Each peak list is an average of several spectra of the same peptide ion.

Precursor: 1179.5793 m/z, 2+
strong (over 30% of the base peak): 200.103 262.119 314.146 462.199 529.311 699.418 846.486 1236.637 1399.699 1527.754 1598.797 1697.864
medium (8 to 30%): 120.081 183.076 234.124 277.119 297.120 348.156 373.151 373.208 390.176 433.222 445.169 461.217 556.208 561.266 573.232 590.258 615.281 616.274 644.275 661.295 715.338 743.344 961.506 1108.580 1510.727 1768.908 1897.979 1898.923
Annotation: y4 at 373.21, y5 at 529.31, y7 at 699.42, y8 at 846.49, y9 at 961.51, y10 at 1108.58, y11 at 1236.64, y12 at 1399.70, y13 at 1527.75, y14 at 1598.80, y15 at 1697.86, y16 at 1768.91, b2 at 200.10, b3 at 314.15, b4 at 461.22, b5 at 590.26, b6 at 661.30, y13-NH3 at 1510.73, b2-NH3 at 183.08, b3-NH3 at 297.12, b5-NH3 at 573.23, b6-NH3 at 644.28, b7-NH3 at 743.34, a4 at 433.22, int NF-CO at 234.12, int NF at 262.12, int FE at 277.12, int FEA at 348.16, int QNF at 390.18, int NFEA at 462.20, imm(F) at 120.08
Potential peptides:
- AQNFEAVAQYQFDFGLRPSVA (prob. 99%)
Mods: none | Monoisotopic mass: 2357.1440 Da | Backbone bonds with an ion: 15 of 20 | Protein: Putative outer membrane porin protein NmpC (nmpC, P21420) | Residues: 276-296 | Organism: Escherichia coli

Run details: The sample was sourced from Escherichia coli. The method of fragmentation was HCD.